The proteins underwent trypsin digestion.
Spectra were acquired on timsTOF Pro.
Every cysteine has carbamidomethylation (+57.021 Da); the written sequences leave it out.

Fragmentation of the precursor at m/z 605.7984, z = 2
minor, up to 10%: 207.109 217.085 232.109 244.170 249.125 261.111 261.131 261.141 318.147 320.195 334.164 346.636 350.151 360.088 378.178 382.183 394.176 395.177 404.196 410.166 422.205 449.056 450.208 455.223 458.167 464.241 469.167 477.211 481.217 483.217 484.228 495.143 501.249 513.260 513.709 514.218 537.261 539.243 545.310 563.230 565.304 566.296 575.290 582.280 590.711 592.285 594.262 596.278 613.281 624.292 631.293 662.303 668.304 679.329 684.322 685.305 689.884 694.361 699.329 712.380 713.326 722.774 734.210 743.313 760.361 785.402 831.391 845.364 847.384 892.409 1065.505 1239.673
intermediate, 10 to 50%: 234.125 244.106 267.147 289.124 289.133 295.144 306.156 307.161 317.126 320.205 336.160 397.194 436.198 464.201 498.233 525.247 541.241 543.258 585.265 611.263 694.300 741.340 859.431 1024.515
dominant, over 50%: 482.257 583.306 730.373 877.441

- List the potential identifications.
  WFFFTYATK
Reliability: almost certain

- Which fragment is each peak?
  482.257 = y4+; 583.306 = y5+; 730.373 = y6+; 877.441 = y7+; 1024.515 = y8+; 481.217 = b3+; 892.409 = b6+; 464.241 = y4-H2O+; 565.304 = y5-H2O+; 859.431 = y7-H2O+; 306.156 = a2+; 543.258 = int FFFT